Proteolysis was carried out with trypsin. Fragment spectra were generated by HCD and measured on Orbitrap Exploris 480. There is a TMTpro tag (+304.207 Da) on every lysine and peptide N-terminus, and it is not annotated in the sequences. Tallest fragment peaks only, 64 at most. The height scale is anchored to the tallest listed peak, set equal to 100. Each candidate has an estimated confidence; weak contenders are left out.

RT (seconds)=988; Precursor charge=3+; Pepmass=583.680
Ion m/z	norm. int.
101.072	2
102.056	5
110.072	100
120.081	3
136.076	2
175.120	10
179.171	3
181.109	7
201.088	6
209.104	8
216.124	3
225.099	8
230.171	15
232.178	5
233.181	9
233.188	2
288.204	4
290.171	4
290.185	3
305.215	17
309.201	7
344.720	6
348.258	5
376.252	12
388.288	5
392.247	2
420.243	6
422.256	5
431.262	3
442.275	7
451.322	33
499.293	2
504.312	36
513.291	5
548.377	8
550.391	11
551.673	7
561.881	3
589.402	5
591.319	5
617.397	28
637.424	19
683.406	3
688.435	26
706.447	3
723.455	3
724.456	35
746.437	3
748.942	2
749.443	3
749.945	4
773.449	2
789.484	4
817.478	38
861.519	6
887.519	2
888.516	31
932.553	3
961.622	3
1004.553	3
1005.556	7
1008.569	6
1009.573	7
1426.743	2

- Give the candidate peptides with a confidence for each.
  AQLAEAHSSVK (0.99)

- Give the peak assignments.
  imm(H) = 110.072, b5 = 817.478, b2 = 504.312, y4 = 724.456, y1 = 451.322, b6 = 888.516, b3 = 617.397, b4 = 688.435, y3 = 637.424, cleaved tag = 305.215, b1 = 376.252, y2 = 550.391, internal AH = 209.104, internal HS = 225.099, internal AH-CO = 181.109, internal AE = 201.088, y5 = 861.519, b7^2 = 513.291, a1 = 348.258, a3 = 589.402, imm(E) = 102.056, y5-H2O^2 = 422.256, b9-H2O^2 = 591.319, a5 = 789.484, y6 = 932.553, y5^2 = 431.262, y4-H2O = 706.447, imm(Q) = 101.072

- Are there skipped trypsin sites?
  None.

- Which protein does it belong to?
  Phospholipid-transporting ATPase IF (Atp11b, Q6DFW5), residues 1104 to 1114.